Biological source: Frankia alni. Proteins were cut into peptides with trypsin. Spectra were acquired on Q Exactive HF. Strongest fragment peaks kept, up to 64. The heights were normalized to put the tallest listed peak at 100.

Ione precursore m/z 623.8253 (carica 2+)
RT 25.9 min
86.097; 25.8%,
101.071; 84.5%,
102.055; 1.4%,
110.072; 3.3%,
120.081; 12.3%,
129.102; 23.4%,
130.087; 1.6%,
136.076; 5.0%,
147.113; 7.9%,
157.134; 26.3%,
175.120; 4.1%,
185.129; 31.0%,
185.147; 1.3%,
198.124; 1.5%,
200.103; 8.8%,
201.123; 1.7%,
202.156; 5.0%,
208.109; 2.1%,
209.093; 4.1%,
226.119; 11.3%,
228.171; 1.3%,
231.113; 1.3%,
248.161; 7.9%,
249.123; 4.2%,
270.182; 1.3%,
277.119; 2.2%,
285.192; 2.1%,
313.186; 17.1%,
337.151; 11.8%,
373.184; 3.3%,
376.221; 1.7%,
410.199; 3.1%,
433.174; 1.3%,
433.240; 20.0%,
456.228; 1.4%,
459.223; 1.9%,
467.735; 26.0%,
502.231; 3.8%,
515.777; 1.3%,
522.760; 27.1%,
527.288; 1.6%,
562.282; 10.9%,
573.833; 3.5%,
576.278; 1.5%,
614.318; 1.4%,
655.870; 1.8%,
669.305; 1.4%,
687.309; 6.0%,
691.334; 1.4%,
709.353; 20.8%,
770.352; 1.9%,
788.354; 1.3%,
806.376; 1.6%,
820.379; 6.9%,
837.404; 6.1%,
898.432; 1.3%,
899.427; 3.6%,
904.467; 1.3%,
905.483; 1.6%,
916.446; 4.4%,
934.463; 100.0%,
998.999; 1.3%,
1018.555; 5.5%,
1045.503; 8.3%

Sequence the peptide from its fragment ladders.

The 2+ precursor ion, m/z 623.8253, has neutral mass 1245.636 Da.

In the y series, reading runs from the C-terminus and begins at water plus a proton (19.018):
y1 147.113: +128.095 = K
y2 248.161: +101.048 = T
y3 376.221: +128.060 = Q
y4 433.240: +57.019 = G
y5 562.282: +129.042 = E
y6 709.353: +147.071 = F
y7 837.404: +128.051 = Q
y8 934.463: +97.059 = P
MH+ exceeds the last y ion by 312.18, corresponding to residues not identified by this step

Series: b; read from: N-terminus; start: a proton (1.007):
b2 185.129: +184.122 = perhaps A + L/I (order unknown)
b3 313.186: +128.057 = Q

From these steps alone: [184.122 Da]QPQFEGQTK.

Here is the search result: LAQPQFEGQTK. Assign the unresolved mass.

184.122: LA, 184.121 by calculation
The whole peptide comes to 1245.635 Da, against 1245.636 measured.

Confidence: very high
What each peak is: immonium L/I (86.097) | immonium Q (101.071) | immonium E (102.055) | immonium F (120.081) | y1-H2O (129.102) | y1-NH3 (130.087) | y1 (147.113) | a2 (157.134) | b2 (185.129) | int. QP-CO (198.124) | int. AQ (200.103) | int. QP (226.119) | y2 (248.161) | int. FE-CO (249.123) | int. FE (277.119) | a3 (285.192) | b3 (313.186) | int. PQF (373.184) | y3 (376.221) | y7-H2O^2 (410.199) | y4 (433.240) | y8-NH3^2 (459.223) | y8^2 (467.735) | int. PQFE (502.231) | y9-H2O^2 (522.760) | y5 (562.282) | int. PQFEGQ (687.309) | y6-H2O (691.334) | y6 (709.353) | y7-NH3 (820.379) | y7 (837.404) | y8-H2O (916.446) | y8 (934.463) | y9-NH3 (1045.503)